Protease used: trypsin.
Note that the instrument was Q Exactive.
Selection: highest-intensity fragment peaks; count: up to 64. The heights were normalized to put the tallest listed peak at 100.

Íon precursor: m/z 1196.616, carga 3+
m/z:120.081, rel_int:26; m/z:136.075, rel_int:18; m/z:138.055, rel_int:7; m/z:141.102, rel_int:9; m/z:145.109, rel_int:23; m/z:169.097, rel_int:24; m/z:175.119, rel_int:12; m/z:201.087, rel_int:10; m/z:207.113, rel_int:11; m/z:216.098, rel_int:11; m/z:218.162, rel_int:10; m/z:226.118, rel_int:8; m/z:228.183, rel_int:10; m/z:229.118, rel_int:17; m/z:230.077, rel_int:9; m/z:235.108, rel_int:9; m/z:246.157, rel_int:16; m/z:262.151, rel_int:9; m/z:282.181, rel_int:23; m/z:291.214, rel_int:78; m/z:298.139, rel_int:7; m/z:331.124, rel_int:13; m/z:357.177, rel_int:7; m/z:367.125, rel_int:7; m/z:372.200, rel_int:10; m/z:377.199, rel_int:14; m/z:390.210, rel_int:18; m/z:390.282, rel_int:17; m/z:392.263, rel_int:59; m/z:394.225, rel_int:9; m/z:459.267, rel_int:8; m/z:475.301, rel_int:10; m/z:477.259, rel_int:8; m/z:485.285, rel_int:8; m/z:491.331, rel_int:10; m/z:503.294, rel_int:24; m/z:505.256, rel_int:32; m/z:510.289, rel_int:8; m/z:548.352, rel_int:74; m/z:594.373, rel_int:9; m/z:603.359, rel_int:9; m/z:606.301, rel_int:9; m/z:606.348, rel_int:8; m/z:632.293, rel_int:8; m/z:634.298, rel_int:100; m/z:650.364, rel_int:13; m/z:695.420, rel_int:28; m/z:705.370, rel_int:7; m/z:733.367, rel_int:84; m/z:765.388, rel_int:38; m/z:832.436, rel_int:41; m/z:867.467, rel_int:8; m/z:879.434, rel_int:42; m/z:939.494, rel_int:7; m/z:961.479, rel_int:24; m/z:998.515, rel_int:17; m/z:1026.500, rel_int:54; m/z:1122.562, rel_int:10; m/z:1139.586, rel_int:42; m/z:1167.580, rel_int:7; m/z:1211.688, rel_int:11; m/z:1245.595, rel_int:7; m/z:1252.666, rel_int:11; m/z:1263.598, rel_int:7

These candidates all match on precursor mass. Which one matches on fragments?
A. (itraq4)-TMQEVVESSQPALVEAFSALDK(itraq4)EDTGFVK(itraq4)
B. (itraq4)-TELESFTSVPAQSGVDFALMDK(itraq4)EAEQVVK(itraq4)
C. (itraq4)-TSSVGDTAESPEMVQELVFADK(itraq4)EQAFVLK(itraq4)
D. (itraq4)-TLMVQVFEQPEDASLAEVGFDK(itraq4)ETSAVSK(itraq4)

Which one? A, (itraq4)-TMQEVVESSQPALVEAFSALDK(itraq4)EDTGFVK(itraq4).

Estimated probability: 0.99
Explained peaks: 120.08 immonium F, 141.10 internal PA-CO, 145.11 tag ion, 169.10 internal PA, 201.09 internal EA, 207.11 internal FS-CO, 216.10 internal SQ, 218.16 a1, 226.12 internal QP, 229.12 internal EV, 235.11 internal FS, 246.16 b1, 282.18 internal PAL, 291.21 y1, 357.18 internal QEV, 377.20 b2, 390.28 y2, 477.26 a3, 505.26 b3, 510.29 internal PALVE, 594.37 y4, 606.30 a4, 606.35 y8²⁺, 634.30 b4, 695.42 y5, 705.37 a5, 733.37 b5, 832.44 b6, 939.49 y7, 961.48 b7, 1211.69 y8, 1245.60 b10-H2O, 1263.60 b10